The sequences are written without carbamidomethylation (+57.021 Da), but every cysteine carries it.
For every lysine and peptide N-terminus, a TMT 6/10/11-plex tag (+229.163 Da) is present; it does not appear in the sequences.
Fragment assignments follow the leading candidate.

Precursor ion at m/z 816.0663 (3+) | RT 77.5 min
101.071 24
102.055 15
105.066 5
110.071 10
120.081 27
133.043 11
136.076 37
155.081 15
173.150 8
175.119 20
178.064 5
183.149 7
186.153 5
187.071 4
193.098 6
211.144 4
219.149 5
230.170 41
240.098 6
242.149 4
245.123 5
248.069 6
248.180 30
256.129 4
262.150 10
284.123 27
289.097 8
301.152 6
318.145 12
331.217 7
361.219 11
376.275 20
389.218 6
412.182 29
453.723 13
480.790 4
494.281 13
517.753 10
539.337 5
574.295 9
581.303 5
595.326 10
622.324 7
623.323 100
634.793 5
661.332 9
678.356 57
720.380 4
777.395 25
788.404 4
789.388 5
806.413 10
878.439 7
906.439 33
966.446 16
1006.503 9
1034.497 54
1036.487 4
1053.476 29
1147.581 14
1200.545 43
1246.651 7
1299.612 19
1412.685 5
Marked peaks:
175.119	y1
262.150	y2
361.219	y3
581.303	y5
678.356	y6
806.413	y7
966.446	y8
1053.476	y9
1200.545	y10
1299.612	y11
1412.685	y12
331.217	b1
494.281	b2
623.323	b3
720.380	b4
777.395	b5
906.439	b6
1034.497	b7
1147.581	b8
1246.651	b9
245.123	y2-NH3
661.332	y6-NH3
788.404	y7-H2O
789.388	y7-NH3
595.326	a3
878.439	a6
1006.503	a7
155.081	internal PG
187.071	internal GE
242.149	internal QI
248.069	internal SC
284.123	internal EPG
289.097	internal CQ
318.145	internal PGY
412.182	internal PGEQ
101.071	imm Q
102.055	imm E
120.081	imm F
133.043	imm C(cam)
136.076	imm Y
230.170	intact tag
What it could be:
1. TYEPGEQIVFSCQPGYVSR - 99%
PTMs: only the fixed ones | Molecular formula: C106[13C]4H165N26[15N]O34S | Calculated monoisotopic mass: 2445.1838 Da | Precursor mass error: -2.7 ppm | Matched intensity: 81% | Bond coverage: 17 of 18 | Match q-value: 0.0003 | Protein: Beta-2-glycoprotein 1 (APOH, P17690) | Species: Bos taurus | Observed mass: 2445.177 Da | Stretches of unproven order: G15-Y16

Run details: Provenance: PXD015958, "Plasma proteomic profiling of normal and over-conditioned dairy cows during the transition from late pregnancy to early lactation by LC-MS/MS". Sample from Bos taurus. Experimental condition: strain: Holstein; material: blood plasma. Digestion: trypsin. Note that the instrument was Q Exactive Plus.